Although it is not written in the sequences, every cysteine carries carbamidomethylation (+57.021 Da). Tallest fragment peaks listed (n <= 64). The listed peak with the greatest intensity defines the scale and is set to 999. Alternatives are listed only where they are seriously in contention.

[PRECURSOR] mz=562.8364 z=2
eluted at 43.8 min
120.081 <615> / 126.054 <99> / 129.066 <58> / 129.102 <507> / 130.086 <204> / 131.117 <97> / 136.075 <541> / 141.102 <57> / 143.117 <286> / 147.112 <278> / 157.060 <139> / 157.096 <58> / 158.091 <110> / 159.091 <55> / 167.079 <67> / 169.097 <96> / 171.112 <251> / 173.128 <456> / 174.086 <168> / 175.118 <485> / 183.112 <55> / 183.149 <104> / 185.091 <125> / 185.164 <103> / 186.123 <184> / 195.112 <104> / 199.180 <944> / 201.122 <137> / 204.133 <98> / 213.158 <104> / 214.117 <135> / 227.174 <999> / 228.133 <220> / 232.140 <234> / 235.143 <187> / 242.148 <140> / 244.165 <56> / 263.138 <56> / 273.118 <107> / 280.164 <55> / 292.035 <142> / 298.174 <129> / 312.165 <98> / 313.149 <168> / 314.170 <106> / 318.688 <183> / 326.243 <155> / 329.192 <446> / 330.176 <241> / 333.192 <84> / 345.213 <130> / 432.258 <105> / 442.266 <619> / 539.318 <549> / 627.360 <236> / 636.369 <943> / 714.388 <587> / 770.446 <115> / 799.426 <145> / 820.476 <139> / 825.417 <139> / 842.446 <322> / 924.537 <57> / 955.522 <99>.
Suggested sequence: LIVYPPPPTK
Confidence: secure, 99%
Modified residues: none; Error: -5.2 ppm; Share of listed intensity explained: 42%; Backbone bonds with an ion: 7 of 9; From protein: Sentrin-specific protease 7 (Senp7, Q8BUH8); Residues: 735-744; Taxon: Mus musculus; Precursor neutral mass: 1123.658 Da
Peak assignments: {"147.112": "y1", "345.213": "y3", "442.266": "y4", "539.318": "y5", "636.369": "y6", "318.688": "y6^2", "799.426": "y7", "227.174": "b2", "326.243": "b3", "129.102": "y1-H2O", "130.086": "y1-NH3", "199.180": "a2", "136.075": "Y immonium"}

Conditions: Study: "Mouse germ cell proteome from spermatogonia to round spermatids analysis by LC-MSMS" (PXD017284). This one is from Mus musculus. Recorded for this sample: material: male germ cells; fraction: fraction 5. Peptides were produced with trypsin as the protease. Instrument used: Q Exactive HF. Fragmentation used: HCD.